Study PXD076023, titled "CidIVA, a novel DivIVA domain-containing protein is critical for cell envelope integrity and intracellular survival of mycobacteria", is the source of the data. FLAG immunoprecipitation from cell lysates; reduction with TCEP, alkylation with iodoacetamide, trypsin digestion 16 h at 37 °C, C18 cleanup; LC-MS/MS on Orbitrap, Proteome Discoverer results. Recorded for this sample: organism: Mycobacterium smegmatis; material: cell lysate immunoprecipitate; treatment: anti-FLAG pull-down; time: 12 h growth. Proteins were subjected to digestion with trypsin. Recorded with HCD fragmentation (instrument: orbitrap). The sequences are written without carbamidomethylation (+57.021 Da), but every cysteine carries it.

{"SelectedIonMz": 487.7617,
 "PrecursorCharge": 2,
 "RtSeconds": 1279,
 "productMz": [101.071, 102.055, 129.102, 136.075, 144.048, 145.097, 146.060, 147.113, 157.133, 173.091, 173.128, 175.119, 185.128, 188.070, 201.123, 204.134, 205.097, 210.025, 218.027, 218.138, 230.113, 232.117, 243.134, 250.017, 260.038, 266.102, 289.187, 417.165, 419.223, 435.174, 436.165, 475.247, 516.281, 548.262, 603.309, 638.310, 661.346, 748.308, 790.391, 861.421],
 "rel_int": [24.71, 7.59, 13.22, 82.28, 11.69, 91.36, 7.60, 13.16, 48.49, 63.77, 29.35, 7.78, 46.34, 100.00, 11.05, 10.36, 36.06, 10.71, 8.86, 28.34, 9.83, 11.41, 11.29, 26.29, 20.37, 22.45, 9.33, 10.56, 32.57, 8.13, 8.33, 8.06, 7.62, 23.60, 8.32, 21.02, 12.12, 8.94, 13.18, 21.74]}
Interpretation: LAELESQGK (99%)
Modified residues: none
Molecular formula: C41H71N11O16
Matched intensity: 28%
Bonds covered: 7 of 8
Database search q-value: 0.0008
Labelled peaks: imm(Q) (101.07); imm(E) (102.06); y1-H2O (129.10); y1 (147.11); a2 (157.13); b2 (185.13); y2 (204.13); y4 (419.22); y5 (548.26); y6 (661.35); y7 (790.39); y8 (861.42)